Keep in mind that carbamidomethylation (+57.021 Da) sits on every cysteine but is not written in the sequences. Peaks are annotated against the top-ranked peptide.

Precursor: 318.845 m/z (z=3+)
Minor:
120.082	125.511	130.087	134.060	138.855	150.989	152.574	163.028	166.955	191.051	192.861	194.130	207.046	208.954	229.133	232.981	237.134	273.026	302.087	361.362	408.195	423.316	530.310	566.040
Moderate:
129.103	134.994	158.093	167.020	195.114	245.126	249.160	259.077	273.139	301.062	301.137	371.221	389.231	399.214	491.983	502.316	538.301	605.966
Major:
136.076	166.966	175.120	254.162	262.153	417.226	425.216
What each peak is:
imm Y 136.076
y1-17 158.093
y1 175.120
b2-17 237.134
y2-17 245.126
b2 254.162
y2 262.153
a3 389.231
b3-18 399.214
b3 417.226
y3 425.216
a4 502.316
b4 530.310
y4 538.301
Putative peptide: RPYIYSR - near certain, 99%
Monoisotopic mass: 953.5083 Da
Intensity explained: 66%
Protein's organism: Homo sapiens
Observed mass: 953.513 Da
Order not fixed by the main ion series: R1-P2

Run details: This sample is of Homo sapiens origin. The peptides come from proteins digested with trypsin. The fragments were produced by HCD.